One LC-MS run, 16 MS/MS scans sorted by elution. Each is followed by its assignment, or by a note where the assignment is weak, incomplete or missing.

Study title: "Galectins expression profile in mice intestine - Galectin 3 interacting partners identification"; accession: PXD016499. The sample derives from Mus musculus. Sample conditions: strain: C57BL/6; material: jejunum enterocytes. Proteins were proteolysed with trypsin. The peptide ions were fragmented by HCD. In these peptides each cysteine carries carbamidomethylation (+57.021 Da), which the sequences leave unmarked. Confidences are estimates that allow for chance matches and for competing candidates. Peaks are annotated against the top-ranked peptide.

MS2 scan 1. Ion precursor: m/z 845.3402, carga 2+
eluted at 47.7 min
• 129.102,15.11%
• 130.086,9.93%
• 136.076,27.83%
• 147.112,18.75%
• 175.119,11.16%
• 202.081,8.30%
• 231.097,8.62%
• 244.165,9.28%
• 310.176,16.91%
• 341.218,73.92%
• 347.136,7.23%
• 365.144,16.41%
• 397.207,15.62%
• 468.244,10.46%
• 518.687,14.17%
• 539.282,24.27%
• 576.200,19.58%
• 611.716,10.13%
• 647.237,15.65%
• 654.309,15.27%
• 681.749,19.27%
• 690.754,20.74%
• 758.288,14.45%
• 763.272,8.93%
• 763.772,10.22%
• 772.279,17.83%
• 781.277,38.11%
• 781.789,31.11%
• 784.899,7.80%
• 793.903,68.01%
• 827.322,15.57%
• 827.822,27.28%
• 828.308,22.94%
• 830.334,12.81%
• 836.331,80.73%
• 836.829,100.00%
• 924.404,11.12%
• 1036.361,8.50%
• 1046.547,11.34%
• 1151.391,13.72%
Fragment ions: 147.11: y1 +K, 310.18: y2 +Y, 397.21: y3 +S, 468.24: y4 +A, 539.28: y5 +A, 654.31: y6 +D, 202.08: b2 +NS, 365.14: b3 +Y, 1036.36: b9, 1151.39: b10 +D, 129.10: y1-18, 130.09: y1-17, 347.14: b3-18, 836.33: p-18^2+, 836.83: p-17^2+, 136.08: Y immonium
Best hit: NSYVAGQYDDAASYK and a calcium ion in place of two protons (+37.947 Da), position not fixed by the fragments
How sure: 90%
Alternative assignments: none

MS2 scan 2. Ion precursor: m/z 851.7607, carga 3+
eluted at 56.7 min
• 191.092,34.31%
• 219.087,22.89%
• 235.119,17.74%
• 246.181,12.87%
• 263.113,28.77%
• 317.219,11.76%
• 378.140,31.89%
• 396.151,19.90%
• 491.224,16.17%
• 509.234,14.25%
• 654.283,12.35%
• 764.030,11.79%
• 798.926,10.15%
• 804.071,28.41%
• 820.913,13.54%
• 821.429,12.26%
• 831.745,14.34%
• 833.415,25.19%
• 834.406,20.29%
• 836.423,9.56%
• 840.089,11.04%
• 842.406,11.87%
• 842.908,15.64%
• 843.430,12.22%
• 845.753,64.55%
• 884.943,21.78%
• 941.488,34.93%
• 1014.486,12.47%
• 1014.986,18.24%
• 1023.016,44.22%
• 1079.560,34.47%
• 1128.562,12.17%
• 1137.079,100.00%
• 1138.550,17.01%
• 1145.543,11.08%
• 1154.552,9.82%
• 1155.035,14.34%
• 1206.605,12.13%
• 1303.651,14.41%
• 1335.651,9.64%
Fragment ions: 246.18: y2 +VK, 317.22: y3 +A, 1303.65: y11, 820.91: y14^2+ +SHI, 884.94: y15^2+ +Q, 941.49: y16^2+ +I, 1023.02: y17^2+ +Y, 1079.56: y18^2+ +L, 1137.08: y19^2+ +D, 804.07: y20^3+ +H, 396.15: b3 +[+42.0106]-THD, 509.23: b4 +L, 1154.55: b19^2+, 1128.56: y19-17^2+, 263.11: b2-18, 378.14: b3-18, 491.22: b4-18, 654.28: b5-18, 1145.54: b19-18^2+, 845.75: p-18^3+
Best hit: [+42.0106]-THDLYIQSHISENREEIEAVK
How sure: 40%
Alternative assignments: none

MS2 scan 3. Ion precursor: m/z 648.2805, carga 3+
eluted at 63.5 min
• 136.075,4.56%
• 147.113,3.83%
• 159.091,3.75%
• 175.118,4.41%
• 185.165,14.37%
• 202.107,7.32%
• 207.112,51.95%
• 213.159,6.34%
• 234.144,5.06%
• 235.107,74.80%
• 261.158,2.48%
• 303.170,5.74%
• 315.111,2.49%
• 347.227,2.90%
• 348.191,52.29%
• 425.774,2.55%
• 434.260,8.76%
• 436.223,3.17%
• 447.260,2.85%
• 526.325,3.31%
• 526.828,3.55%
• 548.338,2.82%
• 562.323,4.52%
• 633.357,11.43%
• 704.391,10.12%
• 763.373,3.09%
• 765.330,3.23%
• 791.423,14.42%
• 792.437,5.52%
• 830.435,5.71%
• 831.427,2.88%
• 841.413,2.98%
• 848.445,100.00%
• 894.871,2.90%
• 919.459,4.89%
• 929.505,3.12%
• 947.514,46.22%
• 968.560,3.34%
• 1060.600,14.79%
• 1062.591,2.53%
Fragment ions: 147.11: y1 +K, 763.37: y7, 919.46: y9 +GV, 765.33: y14^2+, 894.87: y16^2+ +CV, 315.11: b3 +GPC, 159.09: W immonium
Best hit: GPCVSENELGVGGTSQWK with a calcium ion in place of two protons (+37.947 Da) (unlocalised)
How sure: 40%
Alternative assignments: none

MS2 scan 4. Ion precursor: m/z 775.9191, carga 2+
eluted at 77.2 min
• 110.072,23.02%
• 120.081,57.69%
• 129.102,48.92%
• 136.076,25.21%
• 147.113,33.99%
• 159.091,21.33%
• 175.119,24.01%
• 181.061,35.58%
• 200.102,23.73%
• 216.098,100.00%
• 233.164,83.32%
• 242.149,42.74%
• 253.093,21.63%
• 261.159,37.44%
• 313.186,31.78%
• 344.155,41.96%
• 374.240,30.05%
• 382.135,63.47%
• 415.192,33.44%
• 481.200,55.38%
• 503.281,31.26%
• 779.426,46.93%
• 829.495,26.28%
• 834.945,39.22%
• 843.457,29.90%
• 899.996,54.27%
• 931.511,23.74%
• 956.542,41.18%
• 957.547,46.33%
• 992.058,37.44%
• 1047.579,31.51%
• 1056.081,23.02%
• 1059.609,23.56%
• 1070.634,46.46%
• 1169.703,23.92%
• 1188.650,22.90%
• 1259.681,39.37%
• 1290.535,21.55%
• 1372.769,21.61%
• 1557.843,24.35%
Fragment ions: 175.12: y1 +R, 829.50: y8, 957.55: y9 +Q, 1070.63: y10 +I, 1169.70: y11 +V, 253.09: b2 +[+27.9949]-SH, 382.14: b3 +E, 481.20: b4 +V, 313.19: internal-IQA, 110.07: H immonium
Best hit: [+27.9949]-SHEVIQALTAQGIR
How sure: 30%
Alternative assignments: S[+27.9949]HEVIQALTAQGIR, 10%
Too few site-determining ions to place the modification firmly.

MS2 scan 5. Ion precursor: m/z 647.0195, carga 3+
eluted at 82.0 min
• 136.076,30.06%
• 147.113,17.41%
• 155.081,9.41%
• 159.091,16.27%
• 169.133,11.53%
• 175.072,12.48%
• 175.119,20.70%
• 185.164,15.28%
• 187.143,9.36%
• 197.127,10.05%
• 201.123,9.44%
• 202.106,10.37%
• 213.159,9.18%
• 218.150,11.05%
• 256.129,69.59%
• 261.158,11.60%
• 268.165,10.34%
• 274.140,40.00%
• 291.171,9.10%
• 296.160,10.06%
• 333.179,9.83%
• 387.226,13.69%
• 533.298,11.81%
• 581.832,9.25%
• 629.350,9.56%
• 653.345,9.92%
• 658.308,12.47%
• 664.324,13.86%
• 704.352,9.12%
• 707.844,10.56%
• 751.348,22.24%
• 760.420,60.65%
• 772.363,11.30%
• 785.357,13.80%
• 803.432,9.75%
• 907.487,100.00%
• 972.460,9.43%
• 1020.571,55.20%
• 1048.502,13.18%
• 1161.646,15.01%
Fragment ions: 175.12: y1 +R, 653.35: y5, 1161.65: y10, 291.17: a2, 136.08: Y immonium
Best hit: [+42.0106]-IYSGTLTPQLAVHNINR
How sure: 35%
Alternative assignments: MSRRSGVPARPLSSSPPR with an M+1 precursor, 5%
Different peptides fit this precursor.

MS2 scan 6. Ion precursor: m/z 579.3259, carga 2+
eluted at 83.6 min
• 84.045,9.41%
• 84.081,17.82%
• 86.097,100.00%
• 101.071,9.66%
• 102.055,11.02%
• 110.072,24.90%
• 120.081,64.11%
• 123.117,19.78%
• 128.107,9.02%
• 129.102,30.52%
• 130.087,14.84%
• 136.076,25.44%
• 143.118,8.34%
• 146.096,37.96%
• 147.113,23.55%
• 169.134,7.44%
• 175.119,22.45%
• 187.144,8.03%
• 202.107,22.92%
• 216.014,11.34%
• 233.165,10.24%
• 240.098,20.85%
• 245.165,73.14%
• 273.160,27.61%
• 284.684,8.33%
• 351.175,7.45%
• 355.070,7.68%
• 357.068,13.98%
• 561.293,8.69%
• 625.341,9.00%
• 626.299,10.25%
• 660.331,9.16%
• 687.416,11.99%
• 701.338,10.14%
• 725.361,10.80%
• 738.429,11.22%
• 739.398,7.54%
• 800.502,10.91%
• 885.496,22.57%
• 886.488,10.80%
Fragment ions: 147.11: y1 +K, 625.34: y5, 738.43: y6 +I, 885.50: y7 +F, 273.16: b2 +[+26.0157]-VF, 129.10: y1-18, 130.09: y1-17, 245.17: a2, 84.08: K-17 immonium, 86.10: L/I immonium, 110.07: H immonium, 120.08: F immonium
Best hit: [+26.0157]-VFFINHNIK
How sure: 80%
Alternative assignments: none

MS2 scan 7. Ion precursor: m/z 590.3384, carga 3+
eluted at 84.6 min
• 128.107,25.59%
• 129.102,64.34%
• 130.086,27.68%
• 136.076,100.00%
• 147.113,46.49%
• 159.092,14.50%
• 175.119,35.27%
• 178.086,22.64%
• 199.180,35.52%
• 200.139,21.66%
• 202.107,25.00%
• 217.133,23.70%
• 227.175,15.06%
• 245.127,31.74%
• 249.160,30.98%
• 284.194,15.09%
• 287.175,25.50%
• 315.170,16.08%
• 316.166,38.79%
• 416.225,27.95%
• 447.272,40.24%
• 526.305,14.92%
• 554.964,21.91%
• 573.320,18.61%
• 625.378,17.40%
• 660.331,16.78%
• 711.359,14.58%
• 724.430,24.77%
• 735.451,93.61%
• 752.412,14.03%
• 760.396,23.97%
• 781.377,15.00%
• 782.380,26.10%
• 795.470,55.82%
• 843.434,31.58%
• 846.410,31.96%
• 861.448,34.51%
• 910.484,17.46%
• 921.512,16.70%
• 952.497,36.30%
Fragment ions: 147.11: y1 +K, 526.31: y4 +EHI, 625.38: y5 +V, 724.43: y6 +V, 795.47: y7 +A, 447.27: b4, 760.40: b7 +PSE, 861.45: b8 +T, 129.10: y1-18, 130.09: y1-17, 843.43: b8-18, 284.19: internal-GLL
Best hit: [+26.0157]-HGLLPSETIAVVEHIK
How sure: 80%
Alternative assignments: none

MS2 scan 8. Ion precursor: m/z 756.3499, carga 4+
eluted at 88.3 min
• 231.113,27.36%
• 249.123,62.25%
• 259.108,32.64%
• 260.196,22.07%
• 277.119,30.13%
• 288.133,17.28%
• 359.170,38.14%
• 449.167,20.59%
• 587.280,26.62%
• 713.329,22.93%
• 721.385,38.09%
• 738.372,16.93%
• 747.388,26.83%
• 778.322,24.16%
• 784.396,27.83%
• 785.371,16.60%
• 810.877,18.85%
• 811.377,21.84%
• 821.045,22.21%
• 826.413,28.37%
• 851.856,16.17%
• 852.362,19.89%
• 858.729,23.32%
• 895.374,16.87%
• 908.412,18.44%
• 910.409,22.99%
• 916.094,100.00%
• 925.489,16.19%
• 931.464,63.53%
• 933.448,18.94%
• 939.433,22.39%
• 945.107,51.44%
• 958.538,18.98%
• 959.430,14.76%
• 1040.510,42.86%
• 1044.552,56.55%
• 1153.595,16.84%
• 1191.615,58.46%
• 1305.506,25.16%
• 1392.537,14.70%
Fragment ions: 260.20: y2 +IK, 784.40: y7, 931.46: y8 +F, 1044.55: y9 +L, 1191.62: y10 +F, 721.39: y12^2+ +LH, 821.05: y20^3+, 916.09: y23^3+ +GDL, 945.11: y24^3+ +S, 277.12: b2 +[+42.0106]-FS, 449.17: b4 +GD, 959.43: b24^3+, 259.11: b2-18, 249.12: a2
Best hit: [+42.0106]-FSGDLDDQTCREDLHFLFSNHGEIK
How sure: 35%
Alternative assignments: none

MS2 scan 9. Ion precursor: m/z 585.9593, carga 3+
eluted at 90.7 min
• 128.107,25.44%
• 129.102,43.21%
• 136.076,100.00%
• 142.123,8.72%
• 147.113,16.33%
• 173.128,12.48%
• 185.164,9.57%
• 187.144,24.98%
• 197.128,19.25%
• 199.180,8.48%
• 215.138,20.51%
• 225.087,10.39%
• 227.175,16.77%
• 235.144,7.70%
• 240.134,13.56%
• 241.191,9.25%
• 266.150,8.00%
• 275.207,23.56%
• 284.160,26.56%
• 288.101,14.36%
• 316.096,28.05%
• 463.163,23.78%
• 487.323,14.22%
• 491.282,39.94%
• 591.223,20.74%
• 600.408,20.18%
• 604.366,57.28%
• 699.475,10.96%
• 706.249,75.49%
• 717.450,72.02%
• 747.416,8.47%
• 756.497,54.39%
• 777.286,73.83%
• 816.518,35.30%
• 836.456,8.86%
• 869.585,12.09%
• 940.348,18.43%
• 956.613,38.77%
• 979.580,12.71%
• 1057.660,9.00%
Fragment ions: 147.11: y1 +K, 275.21: y2 +K, 491.28: y4 +SE, 604.37: y5 +L, 717.45: y6 +L, 816.52: y7 +V, 979.58: y8 +Y, 316.10: b2 +[+26.0157]-CE, 463.16: b3 +F, 591.22: b4 +Q, 706.25: b5 +D, 777.29: b6 +A, 940.35: b7 +Y, 129.10: y1-18, 288.10: a2, 199.18: internal-LL-28, 227.18: internal-LL, 136.08: Y immonium
Best hit: [+26.0157]-CEFQDAYVLLSEKK
How sure: 90%
Alternative assignments: none
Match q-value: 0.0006
Order not fixed by the main ion series: C1-E2, S11-E12

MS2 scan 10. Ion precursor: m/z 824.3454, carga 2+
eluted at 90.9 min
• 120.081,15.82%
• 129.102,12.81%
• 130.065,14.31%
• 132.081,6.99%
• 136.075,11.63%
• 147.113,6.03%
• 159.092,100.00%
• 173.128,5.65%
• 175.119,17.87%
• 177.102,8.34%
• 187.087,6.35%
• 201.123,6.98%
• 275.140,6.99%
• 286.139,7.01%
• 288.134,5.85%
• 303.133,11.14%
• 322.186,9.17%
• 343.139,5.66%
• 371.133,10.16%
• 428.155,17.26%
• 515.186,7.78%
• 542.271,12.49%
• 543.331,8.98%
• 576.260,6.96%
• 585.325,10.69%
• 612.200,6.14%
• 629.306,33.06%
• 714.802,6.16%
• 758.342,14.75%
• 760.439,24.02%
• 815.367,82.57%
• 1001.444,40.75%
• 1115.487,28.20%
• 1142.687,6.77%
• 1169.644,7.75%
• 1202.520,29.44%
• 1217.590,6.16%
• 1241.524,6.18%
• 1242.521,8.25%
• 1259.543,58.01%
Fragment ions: 175.12: y1 +R, 322.19: y2 +F, 542.27: y4 +GY, 629.31: y5 +S, 758.34: y6 +E, 815.37: y7 +G, 1001.44: y8 +W, 1115.49: y9 +N, 1202.52: y10 +S, 1259.54: y11 +G, 1241.52: y11-18, 1242.52: y11-17, 714.80: y12-17^2+, 371.13: b3-18, 428.16: b4-18, 515.19: b5-18, 120.08: F immonium, 136.08: Y immonium, 159.09: W immonium
Best hit: N[+0.9840]SWGSNWGESGYFR
How sure: 98%
Alternative assignments: none
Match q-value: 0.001
Order not fixed by the main ion series: N1-W3, G11-Y12

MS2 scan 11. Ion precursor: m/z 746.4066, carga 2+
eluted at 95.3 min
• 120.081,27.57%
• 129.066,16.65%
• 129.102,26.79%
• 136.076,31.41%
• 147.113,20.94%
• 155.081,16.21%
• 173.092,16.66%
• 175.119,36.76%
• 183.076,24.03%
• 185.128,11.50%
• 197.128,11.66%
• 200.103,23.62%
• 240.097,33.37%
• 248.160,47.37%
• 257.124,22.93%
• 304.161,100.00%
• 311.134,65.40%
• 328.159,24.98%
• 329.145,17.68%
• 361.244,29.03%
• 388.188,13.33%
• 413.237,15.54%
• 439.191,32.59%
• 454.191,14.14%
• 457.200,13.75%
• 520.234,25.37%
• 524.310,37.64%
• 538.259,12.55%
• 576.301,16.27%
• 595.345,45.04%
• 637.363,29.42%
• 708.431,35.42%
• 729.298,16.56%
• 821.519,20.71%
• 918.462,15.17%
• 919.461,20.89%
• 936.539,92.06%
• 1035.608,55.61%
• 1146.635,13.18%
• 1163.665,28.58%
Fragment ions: 147.11: y1 +K, 248.16: y2 +T, 361.24: y3 +I, 524.31: y4 +Y, 595.35: y5 +A, 708.43: y6 +L, 821.52: y7 +L, 936.54: y8 +D, 1035.61: y9 +V, 1163.67: y10 +Q, 329.15: b3 +EAQ, 457.20: b4 +Q, 129.10: y1-18, 1146.64: y10-17, 637.36: y11-18^2+, 183.08: b2-18, 311.13: b3-18, 439.19: b4-18, 538.26: b5-18, 173.09: a2, 185.13: internal-LA, 200.10: internal-AQ, 257.12: internal-QQ, 328.16: internal-AQQ, 413.24: internal-DLLA, 136.08: Y immonium
Best hit: EAQQVDLLAYITK
How sure: 99%
Alternative assignments: none
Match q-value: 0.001
Peptide ends: one end was not made by the enzyme
Order not fixed by the main ion series: E1-Q3

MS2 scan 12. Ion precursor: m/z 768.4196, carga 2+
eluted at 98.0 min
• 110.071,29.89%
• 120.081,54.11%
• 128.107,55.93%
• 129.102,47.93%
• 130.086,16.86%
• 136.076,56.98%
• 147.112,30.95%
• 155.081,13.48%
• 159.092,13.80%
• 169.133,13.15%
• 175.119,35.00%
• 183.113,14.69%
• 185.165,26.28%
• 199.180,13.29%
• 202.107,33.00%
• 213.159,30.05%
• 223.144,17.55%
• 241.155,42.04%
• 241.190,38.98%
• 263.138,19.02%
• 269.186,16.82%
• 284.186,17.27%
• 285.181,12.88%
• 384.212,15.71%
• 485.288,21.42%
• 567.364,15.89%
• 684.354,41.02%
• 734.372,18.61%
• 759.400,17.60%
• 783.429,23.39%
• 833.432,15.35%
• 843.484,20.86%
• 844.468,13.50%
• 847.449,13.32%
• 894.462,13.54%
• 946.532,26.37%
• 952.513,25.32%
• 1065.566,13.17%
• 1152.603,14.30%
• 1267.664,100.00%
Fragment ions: none
Best hit: unknown

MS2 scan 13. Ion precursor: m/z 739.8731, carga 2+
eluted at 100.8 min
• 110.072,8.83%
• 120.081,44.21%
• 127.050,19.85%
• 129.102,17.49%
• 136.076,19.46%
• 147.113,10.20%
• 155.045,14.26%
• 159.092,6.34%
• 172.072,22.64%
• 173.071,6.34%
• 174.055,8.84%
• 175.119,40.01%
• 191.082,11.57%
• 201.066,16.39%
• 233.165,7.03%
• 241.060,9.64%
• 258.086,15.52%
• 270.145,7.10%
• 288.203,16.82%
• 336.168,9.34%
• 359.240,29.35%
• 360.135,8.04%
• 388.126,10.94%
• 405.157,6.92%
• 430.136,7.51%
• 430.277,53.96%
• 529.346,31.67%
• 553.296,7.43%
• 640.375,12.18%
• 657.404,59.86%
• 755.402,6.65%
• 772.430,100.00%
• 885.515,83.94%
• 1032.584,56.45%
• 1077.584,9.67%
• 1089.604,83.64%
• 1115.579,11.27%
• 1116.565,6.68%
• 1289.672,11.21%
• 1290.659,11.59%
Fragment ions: 175.12: y1 +R, 288.20: y2 +L, 359.24: y3 +A, 430.28: y4 +A, 529.35: y5 +V, 657.40: y6 +Q, 772.43: y7 +D, 885.52: y8 +L, 1032.58: y9 +F, 1089.60: y10 +G, 172.07: b2 +GN, 640.38: y6-17, 755.40: y7-17, 1289.67: y11-18, 155.05: b2-17, 430.14: b4-17, 120.08: F immonium, 159.09: W immonium
Best hit: GNW[+31.9898]GFLDQVAALR
How sure: 90%
Alternative assignments: none
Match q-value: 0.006
Order not fixed by the main ion series: G1-N2

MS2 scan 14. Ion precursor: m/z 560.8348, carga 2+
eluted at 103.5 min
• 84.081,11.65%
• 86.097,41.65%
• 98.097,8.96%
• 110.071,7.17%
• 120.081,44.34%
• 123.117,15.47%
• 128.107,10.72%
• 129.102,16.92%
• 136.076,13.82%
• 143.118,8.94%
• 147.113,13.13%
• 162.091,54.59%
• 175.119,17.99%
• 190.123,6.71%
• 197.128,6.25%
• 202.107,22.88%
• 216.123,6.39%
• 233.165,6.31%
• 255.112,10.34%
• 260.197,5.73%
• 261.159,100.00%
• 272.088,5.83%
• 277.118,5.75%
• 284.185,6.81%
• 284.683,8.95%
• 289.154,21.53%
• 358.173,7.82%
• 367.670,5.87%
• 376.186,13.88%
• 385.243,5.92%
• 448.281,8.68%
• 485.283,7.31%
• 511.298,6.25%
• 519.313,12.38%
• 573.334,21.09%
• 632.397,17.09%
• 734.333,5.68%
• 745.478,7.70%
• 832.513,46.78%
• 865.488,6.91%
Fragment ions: 147.11: y1 +K, 260.20: y2 +L, 448.28: y4 +ST, 519.31: y5 +A, 632.40: y6 +L, 745.48: y7 +I, 832.51: y8 +S, 289.15: b2 +[+26.0157]-VY, 376.19: b3 +S, 129.10: y1-18, 358.17: b3-18, 98.10: a1, 261.16: a2, 385.24: internal-SILA, 84.08: K-17 immonium, 86.10: L/I immonium, 136.08: Y immonium
Best hit: [+26.0157]-VYSILASTLK
How sure: 75%
Alternative assignments: none

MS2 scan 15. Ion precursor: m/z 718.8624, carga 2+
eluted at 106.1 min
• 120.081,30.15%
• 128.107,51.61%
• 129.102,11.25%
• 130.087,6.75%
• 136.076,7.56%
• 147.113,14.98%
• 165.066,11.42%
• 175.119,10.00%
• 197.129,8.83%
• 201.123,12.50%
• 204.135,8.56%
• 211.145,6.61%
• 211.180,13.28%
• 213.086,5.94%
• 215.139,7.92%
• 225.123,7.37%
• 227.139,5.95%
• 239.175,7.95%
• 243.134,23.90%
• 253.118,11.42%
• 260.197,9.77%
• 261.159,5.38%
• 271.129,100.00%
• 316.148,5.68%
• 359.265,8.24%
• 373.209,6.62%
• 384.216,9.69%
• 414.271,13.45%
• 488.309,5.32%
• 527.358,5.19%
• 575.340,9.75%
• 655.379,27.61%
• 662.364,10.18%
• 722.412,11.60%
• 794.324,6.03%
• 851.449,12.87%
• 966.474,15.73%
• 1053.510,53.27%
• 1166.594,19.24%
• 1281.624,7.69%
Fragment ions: 147.11: y1 +K, 260.20: y2 +I, 359.27: y3 +V, 488.31: y4 +E, 575.34: y5 +S, 722.41: y6 +F, 851.45: y7 +E, 966.47: y8 +D, 1053.51: y9 +S, 1166.59: y10 +I, 1281.62: y11 +D, 271.13: b2 +[+42.0106]-LD, 384.22: b3 +I, 129.10: y1-18, 130.09: y1-17, 253.12: b2-18, 128.11: a1, 243.13: a2, 201.12: internal-IS, 316.15: internal-DIS, 120.08: F immonium
Best hit: [+42.0106]-LDISDEFSEVIK
How sure: 80%
Alternative assignments: none

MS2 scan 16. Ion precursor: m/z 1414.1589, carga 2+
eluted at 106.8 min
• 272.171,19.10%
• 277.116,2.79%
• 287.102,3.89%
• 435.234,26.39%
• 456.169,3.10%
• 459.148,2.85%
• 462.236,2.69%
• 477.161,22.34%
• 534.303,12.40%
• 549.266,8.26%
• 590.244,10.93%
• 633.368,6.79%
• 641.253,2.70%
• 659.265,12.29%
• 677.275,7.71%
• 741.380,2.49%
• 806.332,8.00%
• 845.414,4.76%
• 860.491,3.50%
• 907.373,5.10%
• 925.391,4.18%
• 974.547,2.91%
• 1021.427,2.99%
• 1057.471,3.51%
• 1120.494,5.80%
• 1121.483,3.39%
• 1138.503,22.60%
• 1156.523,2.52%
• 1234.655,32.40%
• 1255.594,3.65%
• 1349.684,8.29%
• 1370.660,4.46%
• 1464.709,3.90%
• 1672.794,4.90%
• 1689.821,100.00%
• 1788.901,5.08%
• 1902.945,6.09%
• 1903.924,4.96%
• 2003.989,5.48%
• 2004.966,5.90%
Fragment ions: 272.17: y2 +PR, 435.23: y3 +Y, 534.30: y4 +V, 633.37: y5 +V, 860.49: y7 +NL, 974.55: y8 +N, 1234.66: y10 +PY, 1349.68: y11 +D, 1464.71: y12 +D, 1689.82: y14 +PQ, 845.41: y14^2+, 1788.90: y15 +V, 1902.95: y16 +N, 2003.99: y17 +T, 477.16: b4, 590.24: b5 +L, 677.28: b6 +S, 925.39: b8 +FT, 1138.50: b10 +NV, 1672.79: y14-17, 287.10: b2-18, 459.15: b4-18, 659.27: b6-18, 806.33: b7-18, 1021.43: b9-18, 1120.49: b10-18, 1121.48: b10-17, 277.12: a2, 456.17: internal-PQDD, 462.24: internal-FTNV
Best hit: [+42.0106]-DFGDLSFTNVPQDDPYNNLVVYPR
How sure: 75%
Alternative assignments: none